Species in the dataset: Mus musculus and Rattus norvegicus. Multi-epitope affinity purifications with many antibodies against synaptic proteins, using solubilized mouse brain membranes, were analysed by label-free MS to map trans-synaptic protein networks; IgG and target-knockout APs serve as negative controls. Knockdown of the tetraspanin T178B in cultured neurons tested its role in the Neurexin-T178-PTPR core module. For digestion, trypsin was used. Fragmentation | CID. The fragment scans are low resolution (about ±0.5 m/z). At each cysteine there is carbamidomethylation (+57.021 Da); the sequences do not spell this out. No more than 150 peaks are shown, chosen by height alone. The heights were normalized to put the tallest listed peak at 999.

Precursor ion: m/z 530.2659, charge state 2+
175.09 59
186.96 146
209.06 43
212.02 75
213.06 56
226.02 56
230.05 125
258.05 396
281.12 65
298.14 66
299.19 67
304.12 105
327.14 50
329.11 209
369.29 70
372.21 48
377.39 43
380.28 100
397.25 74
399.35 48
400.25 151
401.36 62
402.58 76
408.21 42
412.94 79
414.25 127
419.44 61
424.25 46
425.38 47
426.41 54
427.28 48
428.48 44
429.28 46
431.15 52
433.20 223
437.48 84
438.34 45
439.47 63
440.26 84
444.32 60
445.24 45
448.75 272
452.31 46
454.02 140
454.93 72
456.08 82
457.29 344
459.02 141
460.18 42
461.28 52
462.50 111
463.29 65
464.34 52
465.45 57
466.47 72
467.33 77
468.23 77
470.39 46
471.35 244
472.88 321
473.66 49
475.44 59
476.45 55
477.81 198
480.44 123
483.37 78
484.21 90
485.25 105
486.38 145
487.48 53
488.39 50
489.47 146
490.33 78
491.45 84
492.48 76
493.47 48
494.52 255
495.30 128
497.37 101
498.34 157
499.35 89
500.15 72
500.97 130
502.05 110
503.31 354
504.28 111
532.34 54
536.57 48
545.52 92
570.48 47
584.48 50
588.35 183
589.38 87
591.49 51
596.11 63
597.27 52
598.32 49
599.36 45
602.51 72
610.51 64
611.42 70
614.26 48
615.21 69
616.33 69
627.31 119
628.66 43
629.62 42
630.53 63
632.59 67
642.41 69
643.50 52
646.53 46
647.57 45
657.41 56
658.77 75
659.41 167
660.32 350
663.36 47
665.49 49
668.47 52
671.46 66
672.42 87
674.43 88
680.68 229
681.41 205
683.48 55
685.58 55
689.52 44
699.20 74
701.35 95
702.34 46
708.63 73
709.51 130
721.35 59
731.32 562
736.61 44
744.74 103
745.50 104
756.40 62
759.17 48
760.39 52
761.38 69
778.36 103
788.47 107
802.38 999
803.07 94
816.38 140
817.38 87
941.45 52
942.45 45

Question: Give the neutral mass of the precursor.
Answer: 1058.517 Da [(m/z − 1.00728) × 2].

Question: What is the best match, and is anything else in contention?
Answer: AWAAQVEER 99%

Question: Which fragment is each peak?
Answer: y1 (175.09), a2 (230.05), b2 (258.05), y2 (304.12), b3 (329.11), b4 (400.25), y3 (433.20), y4 (532.34), b6 (627.31), y5 (660.32), y6 (731.32), b7 (756.40), y7 (802.38)

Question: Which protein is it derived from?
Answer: Coiled-coil domain-containing protein 177 (Ccdc177, Q3UHB8, Mus musculus), residues 393 to 401 (not unique: other genes encoding it, 1).

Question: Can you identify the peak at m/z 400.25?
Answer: You are looking at b4 at m/z 400.25, which corresponds to the first 4 residues (AWAA), charge 1+.

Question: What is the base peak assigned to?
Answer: Peak at m/z 802.38, assigned y7: the last 7 residues (AAQVEER), charge 1+.

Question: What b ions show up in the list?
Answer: b2, b3, b4, b6 and b7.